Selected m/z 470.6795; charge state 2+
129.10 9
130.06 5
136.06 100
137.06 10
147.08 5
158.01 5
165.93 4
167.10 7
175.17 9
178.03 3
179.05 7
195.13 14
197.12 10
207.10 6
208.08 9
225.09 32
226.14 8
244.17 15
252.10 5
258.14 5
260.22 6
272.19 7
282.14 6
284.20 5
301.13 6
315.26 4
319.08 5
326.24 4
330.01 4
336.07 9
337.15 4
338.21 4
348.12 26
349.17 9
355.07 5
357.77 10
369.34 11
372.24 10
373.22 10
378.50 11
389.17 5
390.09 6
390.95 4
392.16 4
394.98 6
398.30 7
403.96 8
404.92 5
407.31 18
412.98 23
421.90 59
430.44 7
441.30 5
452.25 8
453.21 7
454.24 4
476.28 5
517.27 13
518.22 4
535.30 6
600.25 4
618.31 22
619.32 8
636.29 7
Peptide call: SHTS(ph)EGSR [low, 45%]; SHT(ph)SEGSR [very low, 30%]; S(ph)HTSEGSR [very low, 20%]; SHTSEGS(ph)R [very low, 5%]
Labelled peaks (best match): y1 at 175.17 | a2 at 197.12 | b2-H2O at 207.10 | b2 at 225.09 | y2-H2O at 244.17 | y3-H2O at 301.13 | y3 at 319.08 | b3 at 326.24 | precursor-H3PO4(2+) at 421.90 | y5-H3PO4 at 517.27 | y5-H3PO4 13C at 518.22 | y6-H3PO4 at 618.31 | y6-H3PO4 13C at 619.32

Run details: Source organism: Mus musculus. Which instrument? Orbitrap Fusion Lumos. Fragment masses are of low resolution, good to about 0.5 m/z.